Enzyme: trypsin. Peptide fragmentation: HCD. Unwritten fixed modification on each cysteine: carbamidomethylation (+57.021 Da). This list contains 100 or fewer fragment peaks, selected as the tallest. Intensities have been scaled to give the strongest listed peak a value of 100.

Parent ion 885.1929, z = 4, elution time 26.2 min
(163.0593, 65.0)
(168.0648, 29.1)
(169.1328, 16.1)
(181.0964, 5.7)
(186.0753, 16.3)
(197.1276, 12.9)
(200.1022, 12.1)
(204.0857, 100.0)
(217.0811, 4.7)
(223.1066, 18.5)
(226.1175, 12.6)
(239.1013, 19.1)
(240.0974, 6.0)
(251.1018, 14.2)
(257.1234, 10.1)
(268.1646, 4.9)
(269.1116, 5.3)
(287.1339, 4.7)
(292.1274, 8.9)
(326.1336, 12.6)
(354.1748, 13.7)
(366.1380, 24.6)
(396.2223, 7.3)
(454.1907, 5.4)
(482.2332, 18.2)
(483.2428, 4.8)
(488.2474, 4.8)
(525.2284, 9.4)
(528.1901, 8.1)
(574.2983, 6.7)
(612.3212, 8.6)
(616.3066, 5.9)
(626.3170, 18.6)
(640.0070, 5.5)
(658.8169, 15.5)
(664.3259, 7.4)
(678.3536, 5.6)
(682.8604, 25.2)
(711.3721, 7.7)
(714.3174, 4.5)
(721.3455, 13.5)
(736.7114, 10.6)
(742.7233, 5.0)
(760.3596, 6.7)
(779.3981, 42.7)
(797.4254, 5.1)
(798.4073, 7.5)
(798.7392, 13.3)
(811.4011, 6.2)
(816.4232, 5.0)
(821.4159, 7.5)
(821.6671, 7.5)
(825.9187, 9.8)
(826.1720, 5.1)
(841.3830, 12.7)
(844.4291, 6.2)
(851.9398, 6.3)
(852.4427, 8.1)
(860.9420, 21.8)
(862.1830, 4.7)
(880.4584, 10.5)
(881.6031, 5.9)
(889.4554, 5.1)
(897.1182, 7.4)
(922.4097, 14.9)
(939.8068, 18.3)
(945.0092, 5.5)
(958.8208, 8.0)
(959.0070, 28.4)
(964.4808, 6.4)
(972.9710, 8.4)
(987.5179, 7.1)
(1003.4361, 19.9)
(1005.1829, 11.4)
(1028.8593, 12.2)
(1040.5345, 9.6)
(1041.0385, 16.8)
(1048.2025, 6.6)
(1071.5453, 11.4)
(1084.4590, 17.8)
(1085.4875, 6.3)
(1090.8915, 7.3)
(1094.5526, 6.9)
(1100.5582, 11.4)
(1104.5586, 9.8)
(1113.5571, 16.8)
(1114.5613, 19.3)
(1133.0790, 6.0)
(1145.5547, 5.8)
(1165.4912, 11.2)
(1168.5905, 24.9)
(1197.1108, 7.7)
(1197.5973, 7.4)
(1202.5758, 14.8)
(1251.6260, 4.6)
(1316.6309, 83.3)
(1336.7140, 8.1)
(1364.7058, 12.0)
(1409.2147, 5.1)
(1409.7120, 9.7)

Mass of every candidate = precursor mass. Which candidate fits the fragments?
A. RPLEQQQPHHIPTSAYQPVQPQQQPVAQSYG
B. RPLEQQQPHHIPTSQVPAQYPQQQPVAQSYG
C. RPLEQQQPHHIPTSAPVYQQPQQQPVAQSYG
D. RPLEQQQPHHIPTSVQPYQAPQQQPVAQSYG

RPLEQQQPHHIPTSAPVYQQPQQQPVAQSYG, option C. Ion matches (b and y): 25 for A, 23 for B, 27 for C and 23 for D.

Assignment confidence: 99%
Identified fragments: y2 = 239.1013, y3 = 326.1336, y4 = 454.1907, y5 = 525.2284, y7 = 721.3455, y11 = 1202.5758, b7 = 880.4584, b9 = 1114.5613, b10 = 1251.6260, b10++ = 626.3170, b11 = 1364.7058, b11++ = 682.8604, b15++ = 860.9420, b15+++ = 574.2983, b17++ = 959.0070, b18++ = 1040.5345, b19++ = 1104.5586, b19+++ = 736.7114, b20++ = 1168.5905, b20+++ = 779.3981, b23+++ = 897.1182, b24++ = 1409.2147, b24+++ = 939.8068, b26+++ = 1005.1829, b27+++ = 1028.8593, b28+++ = 1071.5453, b29+++ = 1100.5582, b14-H2O++ = 816.4232, b15-H2O++ = 851.9398, a11 = 1336.7140, internal-APV = 268.1646, internal-AQS = 287.1339, internal-QQP = 354.1748, internal-QPVA = 396.2223, internal-QQQP = 482.2332, internal-PVYQ = 488.2474, internal-PVYQQ = 616.3066, internal-PQQQPV = 678.3536, b15-H2O++ M+1 = 852.4427, b18++ M+1 = 1041.0385, b24++ M+1 = 1409.7120